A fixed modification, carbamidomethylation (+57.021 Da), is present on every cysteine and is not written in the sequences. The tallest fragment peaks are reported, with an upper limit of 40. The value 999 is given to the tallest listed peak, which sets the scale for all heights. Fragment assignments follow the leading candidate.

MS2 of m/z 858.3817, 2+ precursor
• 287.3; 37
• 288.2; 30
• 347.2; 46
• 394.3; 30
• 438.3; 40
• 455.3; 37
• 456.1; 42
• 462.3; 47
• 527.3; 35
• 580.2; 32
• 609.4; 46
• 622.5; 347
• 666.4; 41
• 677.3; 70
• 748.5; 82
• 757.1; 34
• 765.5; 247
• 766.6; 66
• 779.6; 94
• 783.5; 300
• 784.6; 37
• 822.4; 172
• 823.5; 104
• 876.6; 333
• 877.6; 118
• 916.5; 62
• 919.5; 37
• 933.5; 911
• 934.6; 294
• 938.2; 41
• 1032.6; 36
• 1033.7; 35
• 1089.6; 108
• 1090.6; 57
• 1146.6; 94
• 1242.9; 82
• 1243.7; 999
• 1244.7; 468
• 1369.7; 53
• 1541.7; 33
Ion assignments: 288.2 is b3 | 347.2 is y3 | 455.3 is b5-H2O | 456.1 is b5-NH3 | 462.3 is y4 | 622.5 is y13++ | 765.5 is b9-H2O or y16++ | 779.6 is y7 | 783.5 is b9 | 784.6 is b9 13C | 822.4 is b10-H2O | 876.6 is y8 | 877.6 is y8 13C | 916.5 is y9-NH3 | 919.5 is b11-H2O | 933.5 is y9 | 934.6 is y9 13C | 1089.6 is y11 | 1146.6 is y12 | 1243.7 is y13 | 1244.7 is y13 13C | 1369.7 is b15 | 1541.7 is b17
Peptide: GETGQPGGVGPP[Oxidation]GFDGDR - leaning
Precursor neutral mass: 1714.749 Da

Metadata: The sample under study is from Drosophila melanogaster. The sample: strain: S2; material: cells, immunoprecipitated gel band. Proteolysis was carried out with trypsin. Which instrument and fragmentation? LTQ Orbitrap Elite and CID. Fragment masses are of low resolution, good to about 0.5 m/z.